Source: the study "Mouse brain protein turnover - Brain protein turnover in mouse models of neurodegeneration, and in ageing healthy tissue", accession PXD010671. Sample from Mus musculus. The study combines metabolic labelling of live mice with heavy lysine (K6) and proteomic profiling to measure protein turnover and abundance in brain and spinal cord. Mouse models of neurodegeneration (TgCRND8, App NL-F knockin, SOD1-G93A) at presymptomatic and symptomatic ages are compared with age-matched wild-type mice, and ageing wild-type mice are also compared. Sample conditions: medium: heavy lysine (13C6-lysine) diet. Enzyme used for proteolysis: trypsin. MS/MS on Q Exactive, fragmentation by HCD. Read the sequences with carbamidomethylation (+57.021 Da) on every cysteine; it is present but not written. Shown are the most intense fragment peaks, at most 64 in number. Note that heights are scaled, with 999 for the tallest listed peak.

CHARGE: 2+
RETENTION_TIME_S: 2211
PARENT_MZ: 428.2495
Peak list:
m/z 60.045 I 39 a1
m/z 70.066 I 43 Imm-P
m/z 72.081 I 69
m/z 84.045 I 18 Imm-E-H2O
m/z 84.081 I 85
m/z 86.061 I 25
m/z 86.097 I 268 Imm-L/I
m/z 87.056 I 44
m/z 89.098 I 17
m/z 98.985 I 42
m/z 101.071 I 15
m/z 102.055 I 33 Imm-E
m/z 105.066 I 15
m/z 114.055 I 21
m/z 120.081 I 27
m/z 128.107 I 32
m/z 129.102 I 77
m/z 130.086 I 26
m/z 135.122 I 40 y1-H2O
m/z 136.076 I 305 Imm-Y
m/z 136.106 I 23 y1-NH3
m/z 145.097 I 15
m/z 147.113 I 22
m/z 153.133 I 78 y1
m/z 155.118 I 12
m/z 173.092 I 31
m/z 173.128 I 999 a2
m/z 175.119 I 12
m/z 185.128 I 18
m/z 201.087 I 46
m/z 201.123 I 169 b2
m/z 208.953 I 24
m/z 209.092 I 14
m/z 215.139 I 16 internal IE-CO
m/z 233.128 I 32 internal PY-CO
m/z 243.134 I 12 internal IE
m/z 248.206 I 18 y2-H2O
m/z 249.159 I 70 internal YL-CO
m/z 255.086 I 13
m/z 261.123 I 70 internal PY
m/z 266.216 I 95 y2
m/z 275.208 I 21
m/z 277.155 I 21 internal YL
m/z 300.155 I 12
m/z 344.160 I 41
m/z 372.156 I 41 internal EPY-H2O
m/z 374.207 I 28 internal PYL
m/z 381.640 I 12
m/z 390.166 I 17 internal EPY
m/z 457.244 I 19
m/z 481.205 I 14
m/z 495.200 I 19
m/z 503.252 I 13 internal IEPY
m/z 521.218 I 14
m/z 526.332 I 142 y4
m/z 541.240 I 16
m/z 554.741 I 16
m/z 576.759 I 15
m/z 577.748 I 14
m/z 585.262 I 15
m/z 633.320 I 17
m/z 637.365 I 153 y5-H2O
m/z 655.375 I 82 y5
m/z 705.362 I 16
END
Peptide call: SIEPYLK[Label:13C(6)]
Estimated confidence: 95%
Alternative assignments: none
PTMs: a heavy SILAC label on K7
Elemental formula: C34[13C]6H64N8O12
Cleavages seen: 4 of 6
Residues the ladder does not order: S1-I2, P4-Y5